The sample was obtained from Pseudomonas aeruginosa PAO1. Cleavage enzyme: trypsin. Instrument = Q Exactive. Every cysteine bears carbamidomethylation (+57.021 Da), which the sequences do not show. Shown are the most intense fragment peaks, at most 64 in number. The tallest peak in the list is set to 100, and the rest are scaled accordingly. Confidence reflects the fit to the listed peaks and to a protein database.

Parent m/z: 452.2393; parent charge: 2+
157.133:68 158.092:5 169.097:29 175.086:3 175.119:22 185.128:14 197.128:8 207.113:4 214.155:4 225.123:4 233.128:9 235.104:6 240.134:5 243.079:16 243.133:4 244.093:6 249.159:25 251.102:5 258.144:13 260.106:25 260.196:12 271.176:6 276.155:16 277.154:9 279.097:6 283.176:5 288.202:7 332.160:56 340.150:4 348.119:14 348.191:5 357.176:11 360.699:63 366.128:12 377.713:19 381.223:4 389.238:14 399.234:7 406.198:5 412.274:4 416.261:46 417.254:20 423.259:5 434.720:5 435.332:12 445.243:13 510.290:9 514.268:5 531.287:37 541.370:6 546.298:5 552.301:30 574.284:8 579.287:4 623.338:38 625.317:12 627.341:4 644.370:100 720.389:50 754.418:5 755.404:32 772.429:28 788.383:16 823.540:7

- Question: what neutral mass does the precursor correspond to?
  Applying (m/z − 1.00728) × 2 yields 902.464 Da.

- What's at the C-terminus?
  R, arginine.

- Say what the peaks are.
  175.119: y1
288.202: y2
416.261: y3
531.287: y4
644.370: y5
772.429: y6
260.106: b2
158.092: y1-NH3
271.176: y2-NH3
399.234: y3-NH3
627.341: y5-NH3
754.418: y6-H2O
755.404: y6-NH3
377.713: y6-H2O^2
243.079: b2-NH3
357.176: internal QLD

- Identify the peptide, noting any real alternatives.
  MQLDQIR
Match confidence: very strong, 99%
Also possible: -
Probably mixed in: ALPAYIEK (2+, m/z 452.76): b2 185.128, y2 276.155, y3 389.238, y4 552.301, y5 623.338, y6 720.389